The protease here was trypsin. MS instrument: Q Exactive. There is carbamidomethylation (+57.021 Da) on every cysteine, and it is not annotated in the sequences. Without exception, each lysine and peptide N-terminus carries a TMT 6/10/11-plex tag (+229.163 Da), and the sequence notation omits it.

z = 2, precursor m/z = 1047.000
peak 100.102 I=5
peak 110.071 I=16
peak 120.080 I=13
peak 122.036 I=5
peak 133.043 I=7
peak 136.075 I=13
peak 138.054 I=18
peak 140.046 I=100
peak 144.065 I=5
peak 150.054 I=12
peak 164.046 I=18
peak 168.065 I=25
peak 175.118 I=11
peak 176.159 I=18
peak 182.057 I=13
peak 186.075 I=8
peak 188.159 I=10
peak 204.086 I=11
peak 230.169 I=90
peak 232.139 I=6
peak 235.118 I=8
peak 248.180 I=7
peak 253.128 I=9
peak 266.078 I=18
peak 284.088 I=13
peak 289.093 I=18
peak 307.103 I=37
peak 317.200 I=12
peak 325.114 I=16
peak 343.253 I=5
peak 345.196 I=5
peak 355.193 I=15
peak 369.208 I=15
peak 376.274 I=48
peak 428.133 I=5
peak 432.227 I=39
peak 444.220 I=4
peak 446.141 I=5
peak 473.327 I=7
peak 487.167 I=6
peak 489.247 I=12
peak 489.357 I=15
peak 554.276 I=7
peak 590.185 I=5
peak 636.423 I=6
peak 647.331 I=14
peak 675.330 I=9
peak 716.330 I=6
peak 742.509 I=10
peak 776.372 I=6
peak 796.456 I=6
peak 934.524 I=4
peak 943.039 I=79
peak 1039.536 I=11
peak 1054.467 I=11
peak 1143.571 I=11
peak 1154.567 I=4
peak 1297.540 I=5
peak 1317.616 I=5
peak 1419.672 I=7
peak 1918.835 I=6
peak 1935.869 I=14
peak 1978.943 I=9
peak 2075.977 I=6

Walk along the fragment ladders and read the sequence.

Precursor neutral mass is 2091.985 Da (m/z 1047.000, charge state 2+).

y ladder, starting at 19.018 for water plus a proton, read from the C-terminus:
y1 376.274: +357.256 = K(+229.16)
y2 489.357: +113.083 = L/I
y3 636.423: +147.066 = F
y4 796.456: +160.033 = C(+57.02)
y6 1039.536: +243.080 = a mass that would fit D + Q, or E + N
y7 1154.567: +115.031 = D
y8 1317.616: +163.049 = Y
Difference between MH+ and the last y ion: 775.38 = an unread stretch

The b series goes from the N-terminus, and its starting value is a proton (1.007):
b1 317.200: +316.193 = S with the terminal +229.16
b2 432.227: +115.027 = D
b3 489.247: +57.020 = G
b4 675.330: +186.083 = W
b5 776.372: +101.042 = T
b7 1054.467: +278.095 = a mass that would fit D + Y, or F + M, or M + M(+15.99)
b9 1297.540: +243.073 = a mass that would fit D + Q, or E + N

So far the sequence reads SDGWTYD[243.073 Da]CFLK, with masses in place of the unread parts. L is written for L/I.

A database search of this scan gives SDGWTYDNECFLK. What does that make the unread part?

NE weighs 243.086, for the gap of 243.073.
Calculated mass 2091.998 Da; observed 2091.985 Da.

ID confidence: 99%
Peak assignments: 230.169 tag ion, 376.274 y1, 432.227 b2, 489.357 y2, 647.331 a4, 136.075 immonium Y, 120.080 immonium F, 317.200 b1, 489.247 b3, 1039.536 y6, 1054.467 b7, 675.330 b4, 133.043 immonium C(cam), 776.372 b5, 796.456 y4, 636.423 y3, 1317.616 y8, 1297.540 b9, 1154.567 y7